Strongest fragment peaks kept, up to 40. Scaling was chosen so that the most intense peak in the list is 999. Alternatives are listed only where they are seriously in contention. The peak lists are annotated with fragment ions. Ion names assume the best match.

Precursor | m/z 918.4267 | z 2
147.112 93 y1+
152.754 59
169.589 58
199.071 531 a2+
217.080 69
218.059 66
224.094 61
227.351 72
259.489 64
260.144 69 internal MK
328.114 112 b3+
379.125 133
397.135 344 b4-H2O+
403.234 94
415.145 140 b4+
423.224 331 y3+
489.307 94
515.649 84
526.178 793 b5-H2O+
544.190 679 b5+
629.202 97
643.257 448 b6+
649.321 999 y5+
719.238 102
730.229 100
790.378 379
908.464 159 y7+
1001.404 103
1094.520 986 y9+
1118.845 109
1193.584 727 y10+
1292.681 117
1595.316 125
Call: (-17.03)-QDTSEVVGEMKPEFEK
Conf.: very high, 99%
Formula: C79H122N18O30S | Error: +5.1 ppm | Matched intensity: 76% | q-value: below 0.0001 | Taxon: Bdellovibrio bacteriovorus | Observed mass: 1834.839 Da

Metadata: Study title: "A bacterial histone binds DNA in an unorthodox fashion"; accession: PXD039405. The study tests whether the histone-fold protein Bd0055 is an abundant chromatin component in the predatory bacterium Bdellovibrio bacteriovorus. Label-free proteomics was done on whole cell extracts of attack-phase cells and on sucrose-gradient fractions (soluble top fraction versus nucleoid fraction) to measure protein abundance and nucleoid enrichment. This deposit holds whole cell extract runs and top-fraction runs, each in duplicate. Conditions of this sample: organism: Bdellovibrio bacteriovorus; material: cells; extract: whole cell extract; method: Q Exactive, HCD, 120 min gradient. Peptides were generated by digestion with trypsin. The method of fragmentation was HCD.